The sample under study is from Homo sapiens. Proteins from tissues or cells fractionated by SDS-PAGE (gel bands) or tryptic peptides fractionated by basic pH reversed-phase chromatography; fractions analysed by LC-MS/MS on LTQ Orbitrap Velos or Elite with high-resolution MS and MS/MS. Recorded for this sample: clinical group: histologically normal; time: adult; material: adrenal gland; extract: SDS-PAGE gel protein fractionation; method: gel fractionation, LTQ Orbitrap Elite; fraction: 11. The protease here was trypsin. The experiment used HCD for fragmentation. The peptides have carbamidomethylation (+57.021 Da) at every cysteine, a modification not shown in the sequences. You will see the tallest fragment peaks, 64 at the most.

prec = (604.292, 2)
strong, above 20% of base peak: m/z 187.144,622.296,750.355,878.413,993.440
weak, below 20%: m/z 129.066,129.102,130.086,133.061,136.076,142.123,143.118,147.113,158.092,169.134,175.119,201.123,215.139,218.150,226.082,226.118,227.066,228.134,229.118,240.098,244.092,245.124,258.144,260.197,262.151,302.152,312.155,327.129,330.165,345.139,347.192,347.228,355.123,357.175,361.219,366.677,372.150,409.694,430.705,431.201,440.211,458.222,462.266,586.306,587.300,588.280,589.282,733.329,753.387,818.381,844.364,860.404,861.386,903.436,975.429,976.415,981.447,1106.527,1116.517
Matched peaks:
175.119 y1 +R
262.151 y2 +S
361.219 y3 +V
462.266 y4 +T
622.296 y5 +C
750.355 y6 +Q
878.413 y7 +Q
993.440 y8 +D
1106.527 y9 +L
215.139 b2 +TL
330.165 b3 +D
458.222 b4 +Q
158.092 y1-NH3
245.124 y2-NH3
733.329 y6-NH3
366.677 y6-H2O++
860.404 y7-H2O
861.386 y7-NH3
430.705 y7-H2O++
431.201 y7-NH3++
975.429 y8-H2O
976.415 y8-NH3
312.155 b3-H2O
440.211 b4-H2O
187.144 a2
201.123 TV internal
229.118 LD internal
244.092 DQ internal
357.175 LDQ internal
372.150 DQQ internal
What it could be: {"TLDQQCTVSR": 0.99}
Formula: C47H82N16O19S; Intensity explained: 84%; Taxon: Homo sapiens; Neutral mass: 1206.569 Da; Stretches of unproven order: none